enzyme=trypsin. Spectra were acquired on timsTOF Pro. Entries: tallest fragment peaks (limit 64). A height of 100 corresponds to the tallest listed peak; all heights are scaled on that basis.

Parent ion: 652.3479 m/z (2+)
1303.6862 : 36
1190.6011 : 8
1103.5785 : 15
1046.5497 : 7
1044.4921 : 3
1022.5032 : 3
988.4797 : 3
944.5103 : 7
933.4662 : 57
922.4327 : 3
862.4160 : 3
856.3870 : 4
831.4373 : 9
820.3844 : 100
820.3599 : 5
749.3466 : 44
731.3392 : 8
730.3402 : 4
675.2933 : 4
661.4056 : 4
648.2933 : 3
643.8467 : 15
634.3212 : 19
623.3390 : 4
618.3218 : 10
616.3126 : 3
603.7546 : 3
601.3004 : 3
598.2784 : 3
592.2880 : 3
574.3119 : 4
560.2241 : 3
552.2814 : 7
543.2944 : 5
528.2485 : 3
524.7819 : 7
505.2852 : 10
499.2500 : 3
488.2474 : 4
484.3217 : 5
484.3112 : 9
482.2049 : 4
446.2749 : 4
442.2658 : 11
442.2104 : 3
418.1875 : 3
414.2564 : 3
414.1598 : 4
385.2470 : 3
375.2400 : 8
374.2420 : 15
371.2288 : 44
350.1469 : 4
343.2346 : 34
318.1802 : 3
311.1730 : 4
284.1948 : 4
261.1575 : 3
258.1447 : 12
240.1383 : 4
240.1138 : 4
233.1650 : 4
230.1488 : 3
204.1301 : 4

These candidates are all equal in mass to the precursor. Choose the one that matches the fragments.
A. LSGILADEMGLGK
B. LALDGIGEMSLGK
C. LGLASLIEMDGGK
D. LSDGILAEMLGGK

A. Matches among the b and y ions: 13 for A, 1 for B, 5 for C and 7 for D.

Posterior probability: 99%
Identified fragments:
- 230.1488: a3
- 240.1383: b3-H2O
- 258.1447: b3
- 284.1948: internal GIL
- 343.2346: a4
- 371.2288: b4
- 374.2420: y4
- 484.3112: b5
- 488.2474: y5-NH3
- 505.2852: y5
- 543.2944: y11-H2O^2
- 552.2814: y11^2
- 616.3126: y6-H2O
- 634.3212: y6
- 731.3392: y7-H2O
- 749.3466: y7
- 820.3844: y8
- 933.4662: y9
- 1046.5497: y10
- 1103.5785: y11
- 1190.6011: y12
- 1303.6862: p